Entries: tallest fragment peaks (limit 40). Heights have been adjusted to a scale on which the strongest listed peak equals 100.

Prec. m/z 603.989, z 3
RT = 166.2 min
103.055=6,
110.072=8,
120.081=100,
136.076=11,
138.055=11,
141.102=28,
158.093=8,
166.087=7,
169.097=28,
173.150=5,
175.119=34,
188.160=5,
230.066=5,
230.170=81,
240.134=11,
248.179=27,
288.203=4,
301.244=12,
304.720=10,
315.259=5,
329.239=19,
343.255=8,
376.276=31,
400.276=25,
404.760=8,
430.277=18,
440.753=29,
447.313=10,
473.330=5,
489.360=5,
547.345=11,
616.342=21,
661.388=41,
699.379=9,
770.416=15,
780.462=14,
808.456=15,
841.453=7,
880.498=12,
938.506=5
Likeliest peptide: (+229.16)-VAFGGFPAAM(+15.99)GEAAIR
Certainty: 0.99
PTMs: a TMT 6/10/11-plex tag on the N-terminus and oxidation on M10; Formula: C79[13C]4H129N20[15N]O22S; Intensity explained: 71%; Bond coverage: 9 of 15; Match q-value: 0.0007; Protein: Uncharacterized protein (EMIHUDRAFT_432160, R1EJE6); Position in protein: 184-199; Measured neutral mass: 1808.945 Da; Stretches of unproven order: P7-M10, G11-E12
Labelled peaks: 120.081 = imm(F), 230.170 = cleaved tag, 661.388 = b5, 175.119 = y1, 141.102 = internal-PA-CO, 169.097 = internal-PA, 400.276 = b2, 616.342 = y6, 329.239 = b1, 430.277 = y4, 808.456 = b6, 770.416 = y8-CH4SO, 780.462 = a6, 301.244 = a1, 547.345 = b3, 240.134 = internal-PAA, 699.379 = y7-CH4SO, 158.093 = y1-NH3, 841.453 = y9-CH4SO, 938.506 = y10-CH4SO, 288.203 = y2

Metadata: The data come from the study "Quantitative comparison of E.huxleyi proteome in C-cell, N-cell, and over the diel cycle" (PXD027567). The sample derives from Emiliania huxleyi. Digest: trypsin. Spectra were acquired by HCD fragmentation; the instrument was Q Exactive HF.